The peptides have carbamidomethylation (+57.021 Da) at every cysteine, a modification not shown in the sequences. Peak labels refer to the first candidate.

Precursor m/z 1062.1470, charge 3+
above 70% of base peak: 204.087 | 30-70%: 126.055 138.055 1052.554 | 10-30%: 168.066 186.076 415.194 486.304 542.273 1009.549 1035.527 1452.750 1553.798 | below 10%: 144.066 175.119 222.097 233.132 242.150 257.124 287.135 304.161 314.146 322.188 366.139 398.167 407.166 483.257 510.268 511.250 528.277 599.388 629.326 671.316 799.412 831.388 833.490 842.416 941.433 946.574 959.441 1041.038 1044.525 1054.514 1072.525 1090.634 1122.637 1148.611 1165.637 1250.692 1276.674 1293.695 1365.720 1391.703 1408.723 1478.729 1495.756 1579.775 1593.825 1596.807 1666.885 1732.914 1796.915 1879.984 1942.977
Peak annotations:
- y1, 175.12
- y4, 486.30
- y5, 599.39
- y7, 833.49
- y8, 946.57
- y10, 1090.63
- a2, 233.13
- ox HexNAc fragment, 138.06
- ox HexNAc fragment, 144.07
- ox HexNAc-2H2O, 168.07
- ox HexNAc-H2O, 186.08
- ox HexNAc, 204.09
- ox HexHexNAc, 366.14
- Y0, 1593.83
- Y1, 1796.92
- Y1+Fuc, 1942.98
Leading candidate: M(ox)IENGSLSFLPTLR plus an N-glycan near 1591 Da; its composition is open
Probability correct: 90%
Measured neutral mass: 3183.419 Da

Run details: Derived from Homo sapiens. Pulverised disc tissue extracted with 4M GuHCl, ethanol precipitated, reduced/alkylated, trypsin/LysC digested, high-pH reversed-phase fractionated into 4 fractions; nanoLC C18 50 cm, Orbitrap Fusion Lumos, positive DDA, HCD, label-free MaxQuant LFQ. Experimental condition: material: intervertebral disc; extract: 4M guanidine hydrochloride extract, tryptic peptides; fraction: high pH reversed-phase fraction 2. Digestion enzyme: trypsin. The mass spectrometer used was Orbitrap Fusion Lumos, with HCD as the fragmentation method.